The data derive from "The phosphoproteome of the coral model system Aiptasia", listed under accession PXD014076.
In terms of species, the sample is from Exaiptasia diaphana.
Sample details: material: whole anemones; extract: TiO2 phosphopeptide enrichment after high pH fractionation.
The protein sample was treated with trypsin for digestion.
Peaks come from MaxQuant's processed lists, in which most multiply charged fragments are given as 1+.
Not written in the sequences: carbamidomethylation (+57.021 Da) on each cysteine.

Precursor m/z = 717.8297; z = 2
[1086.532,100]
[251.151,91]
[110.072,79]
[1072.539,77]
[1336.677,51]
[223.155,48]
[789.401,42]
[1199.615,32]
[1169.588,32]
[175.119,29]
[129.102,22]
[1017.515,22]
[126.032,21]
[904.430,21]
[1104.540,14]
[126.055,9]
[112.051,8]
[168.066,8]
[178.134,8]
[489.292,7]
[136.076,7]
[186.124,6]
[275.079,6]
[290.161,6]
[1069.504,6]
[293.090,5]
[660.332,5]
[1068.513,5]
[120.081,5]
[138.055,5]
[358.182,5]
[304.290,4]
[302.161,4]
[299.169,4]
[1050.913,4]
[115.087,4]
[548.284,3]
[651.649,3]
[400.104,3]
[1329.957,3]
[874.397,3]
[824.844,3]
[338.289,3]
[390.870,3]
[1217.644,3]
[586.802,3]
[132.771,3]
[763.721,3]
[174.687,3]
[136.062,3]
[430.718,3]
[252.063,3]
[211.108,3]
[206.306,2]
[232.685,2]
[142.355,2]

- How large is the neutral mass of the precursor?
  Evaluating 2 × (m/z − 1.00728) gives 1433.645 Da.

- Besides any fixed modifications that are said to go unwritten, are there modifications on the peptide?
  Yes, the following: phosphorylation on S3.

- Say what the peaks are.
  {"110.072": "imm. H", "175.119": "y1", "223.155": "a2", "251.151": "b2", "358.182": "y5-NH3++", "489.292": "y3", "548.284": "b5-H3PO4", "789.401": "y6", "904.430": "y7", "1017.515": "y8", "1086.532": "y9-H3PO4", "1199.615": "y10-H3PO4"}

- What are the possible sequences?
  - HLS(ph)LDGNEWKR (prob. 99%)

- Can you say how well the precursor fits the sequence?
  The calculated m/z comes out at 717.8299, for an error of -0.3 ppm.

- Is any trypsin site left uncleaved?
  Missed cleavage count: 1; located after K10.